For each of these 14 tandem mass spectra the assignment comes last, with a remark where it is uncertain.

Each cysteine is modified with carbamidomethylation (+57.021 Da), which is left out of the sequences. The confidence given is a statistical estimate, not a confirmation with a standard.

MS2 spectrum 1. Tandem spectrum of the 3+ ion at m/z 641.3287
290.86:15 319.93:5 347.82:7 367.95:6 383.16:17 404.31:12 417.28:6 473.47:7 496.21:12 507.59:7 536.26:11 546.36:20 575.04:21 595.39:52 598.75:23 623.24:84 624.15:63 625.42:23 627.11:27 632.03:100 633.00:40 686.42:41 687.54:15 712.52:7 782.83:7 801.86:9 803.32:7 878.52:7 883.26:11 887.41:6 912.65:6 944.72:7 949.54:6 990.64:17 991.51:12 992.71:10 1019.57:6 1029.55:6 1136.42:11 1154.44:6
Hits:
1. ELHGAWLALPFHDPYR, high
Calculated mass: 1920.9635 Da
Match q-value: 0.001
Fragment matches: 598.75 -> y15^3, 347.82 -> b6^2, 404.31 -> b7^2, 878.52 -> b8, 417.28 -> y3-H2O, 496.21 -> y12^3 or b9^2

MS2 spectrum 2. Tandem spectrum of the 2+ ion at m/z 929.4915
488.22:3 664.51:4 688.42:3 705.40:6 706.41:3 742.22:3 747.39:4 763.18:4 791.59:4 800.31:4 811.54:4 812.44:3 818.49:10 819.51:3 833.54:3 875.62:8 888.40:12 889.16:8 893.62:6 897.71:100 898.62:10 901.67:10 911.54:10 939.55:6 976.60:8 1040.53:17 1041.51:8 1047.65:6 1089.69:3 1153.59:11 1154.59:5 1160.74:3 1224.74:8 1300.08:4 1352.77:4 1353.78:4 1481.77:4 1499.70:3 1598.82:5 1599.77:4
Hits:
1. KTFEQALTGAFM(+15.99)SAVIK, very high
Calculated mass: 1856.9706 Da
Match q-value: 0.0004
Fragment matches: 664.51 -> y6, 811.54 -> y7, 939.55 -> y9, 1040.53 -> y10, 1153.59 -> y11, 1224.74 -> y12, 1352.77 -> y13, 705.40 -> b6, 818.49 -> b7, 976.60 -> b9, 1047.65 -> b10, 1499.70 -> b14, 1598.82 -> b15, 488.22 -> b4-H2O, 688.42 -> b6-NH3, 901.67 -> b8-H2O, 706.41 -> b6 M+1, 819.51 -> b7 M+1, 1041.51 -> y10 M+1, 1154.59 -> y11 M+1, 1353.78 -> y13 M+1, 1599.77 -> b15 M+1

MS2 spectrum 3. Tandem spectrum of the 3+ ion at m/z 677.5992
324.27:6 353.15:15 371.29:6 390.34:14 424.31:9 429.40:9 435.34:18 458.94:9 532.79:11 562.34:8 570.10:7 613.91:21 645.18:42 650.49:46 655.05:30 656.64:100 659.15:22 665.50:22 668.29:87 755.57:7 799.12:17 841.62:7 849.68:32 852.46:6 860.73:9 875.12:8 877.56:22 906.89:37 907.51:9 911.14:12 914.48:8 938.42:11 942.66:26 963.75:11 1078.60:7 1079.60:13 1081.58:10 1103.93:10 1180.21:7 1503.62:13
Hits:
1. M(+15.99)ADTSSM(+15.99)DEDFESDYKK, high
Calculated mass: 2029.7769 Da
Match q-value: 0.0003
Fragment matches: 458.94 -> y7^2, 755.57 -> y12^2, 799.12 -> y13^2, 849.68 -> y14^2, 906.89 -> y15^2, 435.34 -> b4, 942.66 -> y16^2 or b16^2

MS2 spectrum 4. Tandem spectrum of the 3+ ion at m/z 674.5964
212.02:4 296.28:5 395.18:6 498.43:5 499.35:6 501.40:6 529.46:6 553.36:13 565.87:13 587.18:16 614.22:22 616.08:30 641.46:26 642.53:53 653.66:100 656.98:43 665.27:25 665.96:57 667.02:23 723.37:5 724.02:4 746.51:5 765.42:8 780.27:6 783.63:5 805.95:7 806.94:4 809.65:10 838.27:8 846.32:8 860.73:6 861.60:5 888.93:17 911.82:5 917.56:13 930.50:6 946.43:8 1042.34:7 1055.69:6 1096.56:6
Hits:
1. AEM(+15.99)DDM(+15.99)KDHGGGCGGPEAR, high
Calculated mass: 2020.7673 Da
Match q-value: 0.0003
Fragment matches: 529.46 -> y5, 746.51 -> y7, 917.56 -> y10, 780.27 -> y15^2, 553.36 -> b9^2, 888.93 -> b17^2

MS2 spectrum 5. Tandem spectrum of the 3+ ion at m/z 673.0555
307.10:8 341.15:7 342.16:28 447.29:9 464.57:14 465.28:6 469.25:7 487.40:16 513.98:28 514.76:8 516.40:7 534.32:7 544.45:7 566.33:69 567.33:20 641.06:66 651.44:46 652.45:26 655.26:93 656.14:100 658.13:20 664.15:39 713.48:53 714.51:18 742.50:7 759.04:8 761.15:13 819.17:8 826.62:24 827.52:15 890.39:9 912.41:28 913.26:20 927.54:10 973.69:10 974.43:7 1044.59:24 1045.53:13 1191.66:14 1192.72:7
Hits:
1. AYSIVIRQISDLMGLIPK, low
Fragment matches: 658.13 -> y6, 487.40 -> y9^2, 742.50 -> y13^2, 534.32 -> b5, 1044.59 -> b9, 516.40 -> b5-H2O, 513.98 -> b9-H2O^2, 566.33 -> b10^2 or y15^3, 973.69 -> y17^2 or y9, 1045.53 -> b9 M+1

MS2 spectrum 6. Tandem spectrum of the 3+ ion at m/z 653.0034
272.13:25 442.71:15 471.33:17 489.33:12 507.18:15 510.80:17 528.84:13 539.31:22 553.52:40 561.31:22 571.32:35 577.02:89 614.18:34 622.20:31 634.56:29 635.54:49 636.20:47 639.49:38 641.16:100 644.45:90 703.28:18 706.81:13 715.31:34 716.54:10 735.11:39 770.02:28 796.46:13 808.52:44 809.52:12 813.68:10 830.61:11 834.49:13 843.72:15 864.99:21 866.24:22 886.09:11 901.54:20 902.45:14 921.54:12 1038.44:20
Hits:
1. EVIM(+15.99)GRPGTVWTNVEPR, very high
Calculated mass: 1955.9887 Da
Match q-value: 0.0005
Fragment matches: 272.13 -> y2, 614.18 -> y5, 715.31 -> y6, 901.54 -> y7, 706.81 -> y12^2, 735.11 -> y13^2, 808.52 -> y14^2, 539.31 -> y14^3, 864.99 -> y15^2, 577.02 -> y15^3, 489.33 -> b4, 528.84 -> b10^2, 622.20 -> b11^2, 843.72 -> b15^2, 1038.44 -> b10-H2O, 770.02 -> b14-H2O^2, 834.49 -> b15-H2O^2, 471.33 -> y12^3 or b4-H2O, 902.45 -> y7 M+1

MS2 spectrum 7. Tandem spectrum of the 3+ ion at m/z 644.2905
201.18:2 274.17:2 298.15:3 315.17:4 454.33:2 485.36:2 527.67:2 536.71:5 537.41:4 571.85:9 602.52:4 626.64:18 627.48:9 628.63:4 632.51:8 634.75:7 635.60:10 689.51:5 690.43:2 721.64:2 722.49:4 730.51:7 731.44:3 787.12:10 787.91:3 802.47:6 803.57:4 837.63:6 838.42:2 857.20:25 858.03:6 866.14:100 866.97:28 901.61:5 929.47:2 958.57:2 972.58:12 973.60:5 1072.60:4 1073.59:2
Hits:
1. EGGDSGPDSGNTVAGVAGPMR, high
Calculated mass: 1929.8487 Da
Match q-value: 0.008
Fragment matches: 958.57 -> y10, 1072.60 -> y11, 787.12 -> y17^2, 901.61 -> y20^2, 802.47 -> b9, 803.57 -> b9 M+1, 1073.59 -> y11 M+1

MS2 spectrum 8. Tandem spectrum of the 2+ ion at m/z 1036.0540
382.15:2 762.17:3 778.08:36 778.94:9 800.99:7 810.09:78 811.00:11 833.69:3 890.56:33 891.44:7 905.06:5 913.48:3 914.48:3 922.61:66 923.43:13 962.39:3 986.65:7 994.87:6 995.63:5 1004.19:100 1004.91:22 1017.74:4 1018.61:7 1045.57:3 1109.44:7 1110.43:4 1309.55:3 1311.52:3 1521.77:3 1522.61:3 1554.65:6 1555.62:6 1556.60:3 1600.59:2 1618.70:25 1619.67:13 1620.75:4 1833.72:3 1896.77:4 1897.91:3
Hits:
1. VKPQPPLSDAYLSGM(+15.99)PAKR, very high
Calculated mass: 2070.0932 Da
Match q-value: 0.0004
Fragment matches: 762.17 -> y7, 1109.44 -> y10, 1311.52 -> y12, 1521.77 -> y14, 1618.70 -> y15, 810.09 -> y15^2, 922.61 -> y17^2, 986.65 -> y18^2, 962.39 -> b9, 1309.55 -> b12, 1896.77 -> b18, 913.48 -> y17-H2O^2, 1110.43 -> y10 M+1, 1522.61 -> y14 M+1, 1619.67 -> y15 M+1, 1897.91 -> b18 M+1

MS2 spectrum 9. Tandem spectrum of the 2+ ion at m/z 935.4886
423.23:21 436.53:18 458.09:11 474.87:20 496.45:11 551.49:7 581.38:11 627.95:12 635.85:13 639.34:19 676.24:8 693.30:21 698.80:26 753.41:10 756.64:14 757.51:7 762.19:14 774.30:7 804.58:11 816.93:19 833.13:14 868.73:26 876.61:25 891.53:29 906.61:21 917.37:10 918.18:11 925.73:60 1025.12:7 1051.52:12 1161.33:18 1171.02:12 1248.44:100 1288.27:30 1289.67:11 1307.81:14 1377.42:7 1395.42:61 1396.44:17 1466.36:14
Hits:
1. EM(+15.99)VVFPLLYPEIFEK, high
Calculated mass: 1868.9634 Da
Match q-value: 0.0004
Fragment matches: 423.23 -> y3, 762.19 -> y6, 1248.44 -> y10, 1395.42 -> y11, 474.87 -> b4, 1377.42 -> y11-H2O, 917.37 -> a8, 1396.44 -> y11 M+1

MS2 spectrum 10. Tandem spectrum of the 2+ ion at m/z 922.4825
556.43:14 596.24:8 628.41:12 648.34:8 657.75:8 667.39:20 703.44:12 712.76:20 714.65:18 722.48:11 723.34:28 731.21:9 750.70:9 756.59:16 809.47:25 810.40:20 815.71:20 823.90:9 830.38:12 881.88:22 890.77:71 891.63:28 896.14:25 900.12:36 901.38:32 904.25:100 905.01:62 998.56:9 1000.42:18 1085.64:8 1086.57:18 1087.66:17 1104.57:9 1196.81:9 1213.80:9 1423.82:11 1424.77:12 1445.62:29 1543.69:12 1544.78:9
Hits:
1. M(+15.99)SGEPIQTVESIRVPGK, high
Calculated mass: 1842.9509 Da
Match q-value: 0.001
Fragment matches: 556.43 -> y5, 756.59 -> y7, 1085.64 -> y10, 1213.80 -> y11, 1423.82 -> y13, 712.76 -> y13^2, 1543.69 -> b14, 1196.81 -> y11-NH3, 1424.77 -> y13 M+1, 1544.78 -> b14 M+1

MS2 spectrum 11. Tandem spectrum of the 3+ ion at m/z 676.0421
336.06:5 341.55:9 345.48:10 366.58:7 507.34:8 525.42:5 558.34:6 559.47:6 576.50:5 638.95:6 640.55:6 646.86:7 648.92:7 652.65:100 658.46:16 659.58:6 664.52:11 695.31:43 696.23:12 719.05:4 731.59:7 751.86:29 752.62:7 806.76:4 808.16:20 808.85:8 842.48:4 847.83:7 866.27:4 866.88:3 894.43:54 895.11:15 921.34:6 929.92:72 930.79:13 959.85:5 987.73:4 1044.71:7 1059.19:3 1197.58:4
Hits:
1. APAGDLLPSAFRVPAAFPTK, high
Calculated mass: 2025.1047 Da
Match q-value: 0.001
Fragment matches: 345.48 -> y3, 731.59 -> y7, 695.31 -> y13^2, 751.86 -> y14^2, 808.16 -> y15^2, 894.43 -> y17^2, 929.92 -> y18^2, 652.65 -> y19^3, 525.42 -> b6, 558.34 -> y10-H2O^2, 507.34 -> b6-H2O

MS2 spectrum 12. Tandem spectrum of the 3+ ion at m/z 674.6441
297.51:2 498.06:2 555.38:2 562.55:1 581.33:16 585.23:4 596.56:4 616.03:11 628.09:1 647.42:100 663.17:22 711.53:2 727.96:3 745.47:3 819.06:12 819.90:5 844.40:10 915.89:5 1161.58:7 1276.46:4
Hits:
1. QKEEVDSM(+15.99)SKDTTSQHR, high
Calculated mass: 2020.9120 Da
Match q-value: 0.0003
Fragment matches: 844.40 -> y7, 819.06 -> y14^2, 745.47 -> y13-H2O^2, 1161.58 -> b10-NH3, 647.42 -> y11^2 or b11^2

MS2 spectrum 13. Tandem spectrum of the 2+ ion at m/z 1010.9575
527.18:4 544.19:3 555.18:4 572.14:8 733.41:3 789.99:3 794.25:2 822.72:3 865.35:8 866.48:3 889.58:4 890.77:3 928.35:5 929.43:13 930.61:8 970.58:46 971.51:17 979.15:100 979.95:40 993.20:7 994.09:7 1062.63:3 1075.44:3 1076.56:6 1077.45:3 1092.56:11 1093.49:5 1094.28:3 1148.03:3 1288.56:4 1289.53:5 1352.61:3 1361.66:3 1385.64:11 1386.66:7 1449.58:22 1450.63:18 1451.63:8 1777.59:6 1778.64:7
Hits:
1. CCNHPYLFPVAAM(+15.99)EAPK, low
2. CCNHPYLFPVAAMESPK, low
The evidence is split between these peptides.
Fragment matches, taking the likeliest candidate: 733.41 -> y7, 929.43 -> y9, 1076.56 -> y10, 1352.61 -> y12, 1449.58 -> y13, 572.14 -> b4, 1092.56 -> b8, 1288.56 -> b10, 1777.59 -> b15, 555.18 -> b4-NH3, 928.35 -> b7-NH3, 1075.44 -> b8-NH3, 544.19 -> a4, 930.61 -> y9 M+1, 1077.45 -> y10 M+1, 1093.49 -> b8 M+1, 1450.63 -> y13 M+1, 1778.64 -> b15 M+1

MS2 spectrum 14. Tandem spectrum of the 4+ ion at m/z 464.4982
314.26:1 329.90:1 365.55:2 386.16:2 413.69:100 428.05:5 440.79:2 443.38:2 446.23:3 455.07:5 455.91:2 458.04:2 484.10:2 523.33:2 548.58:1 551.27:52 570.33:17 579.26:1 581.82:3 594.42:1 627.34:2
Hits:
1. GLQNSPAVSLPDPEFKR, low
Fragment matches: 428.05 -> b9^2

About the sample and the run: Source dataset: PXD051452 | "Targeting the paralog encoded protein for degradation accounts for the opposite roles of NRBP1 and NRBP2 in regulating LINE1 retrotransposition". The sample material stems from Homo sapiens. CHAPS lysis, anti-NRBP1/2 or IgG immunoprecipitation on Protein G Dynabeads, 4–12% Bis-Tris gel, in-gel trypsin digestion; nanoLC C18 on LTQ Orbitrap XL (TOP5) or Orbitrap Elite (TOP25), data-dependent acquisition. The digest was prepared with trypsin. MS2 resolution: low (0.5 m/z tolerance).